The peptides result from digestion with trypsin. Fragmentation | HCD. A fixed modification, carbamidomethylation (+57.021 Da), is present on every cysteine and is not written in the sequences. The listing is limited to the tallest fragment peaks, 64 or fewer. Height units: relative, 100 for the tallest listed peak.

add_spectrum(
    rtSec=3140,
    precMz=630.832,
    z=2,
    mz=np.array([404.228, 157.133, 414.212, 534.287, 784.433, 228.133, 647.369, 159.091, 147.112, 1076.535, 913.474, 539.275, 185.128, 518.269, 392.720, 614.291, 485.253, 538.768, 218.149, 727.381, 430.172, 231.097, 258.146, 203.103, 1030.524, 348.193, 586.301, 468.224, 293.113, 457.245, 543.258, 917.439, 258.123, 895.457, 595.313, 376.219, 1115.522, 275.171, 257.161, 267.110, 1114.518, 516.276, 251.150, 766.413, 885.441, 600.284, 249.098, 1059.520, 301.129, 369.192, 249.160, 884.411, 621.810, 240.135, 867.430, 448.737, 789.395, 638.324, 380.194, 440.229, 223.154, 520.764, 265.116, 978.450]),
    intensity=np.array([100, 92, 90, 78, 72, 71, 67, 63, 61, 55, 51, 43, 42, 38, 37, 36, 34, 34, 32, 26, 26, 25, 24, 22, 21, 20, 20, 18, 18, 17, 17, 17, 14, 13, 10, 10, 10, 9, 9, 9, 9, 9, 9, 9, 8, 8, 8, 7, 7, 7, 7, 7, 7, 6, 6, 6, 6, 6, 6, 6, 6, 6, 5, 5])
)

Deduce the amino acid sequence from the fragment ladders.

The precursor, m/z 630.832 with charge state 2+, has neutral mass 1259.649 Da.

y series, C-terminal end first, starting from the mass of water plus a proton (19.018):
y1 147.112: +128.094 = K
y2 275.171: +128.059 = Q
y3 376.219: +101.048 = T
y5 534.287: +158.068 = a gap that fits A + S, or G + T (order open)
y6 647.369: +113.082 = L/I
y7 784.433: +137.064 = H
y8 913.474: +129.041 = E
y9 1076.535: +163.061 = Y
Subtract the last y ion from the whole peptide (MH+): 184.12 = a gap that fits A + L/I (order open)

The b-ion series, read from the N-terminus, with a start of 1.007 (one proton):
b2 185.128: +184.121 = a gap that fits A + L/I (order open)
b3 348.193: +163.065 = Y
b5 614.291: +266.098 = a gap that fits E + H (order open)
b6 727.381: +113.090 = L/I
b8 885.441: +158.060 = a gap that fits A + S, or G + T (order open)
Subtracting water and the last b ion from MH+: 357.21 = unidentified residues

These singly charged ions give only part of the sequence: {184.121}YEHL{158.060}TQK. L is written for L/I.

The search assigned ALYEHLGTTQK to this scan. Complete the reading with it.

184.121: AL, 184.121 by calculation
158.060: GT, 158.069 by calculation
The peptide's calculated mass is 1259.651 Da.

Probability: 0.99
Ions assigned: 147.112 = y1; 275.171 = y2; 376.219 = y3; 534.287 = y5; 647.369 = y6; 784.433 = y7; 392.720 = y7++; 913.474 = y8; 457.245 = y8++; 1076.535 = y9; 538.768 = y9++; 595.313 = y10++; 185.128 = b2; 348.193 = b3; 614.291 = b5; 727.381 = b6; 885.441 = b8; 257.161 = y2-H2O; 258.146 = y2-NH3; 516.276 = y5-H2O; 766.413 = y7-H2O; 895.457 = y8-H2O; 1059.520 = y9-NH3; 586.301 = y10-H2O++; 867.430 = b8-H2O; 157.133 = a2; 203.103 = internal TT; 223.154 = internal HL-CO; 249.098 = internal EH-H2O; 251.150 = internal HL; 265.116 = internal YE-CO; 267.110 = internal EH; 293.113 = internal YE; 380.194 = internal EHL; 430.172 = internal YEH; 543.258 = internal LYEH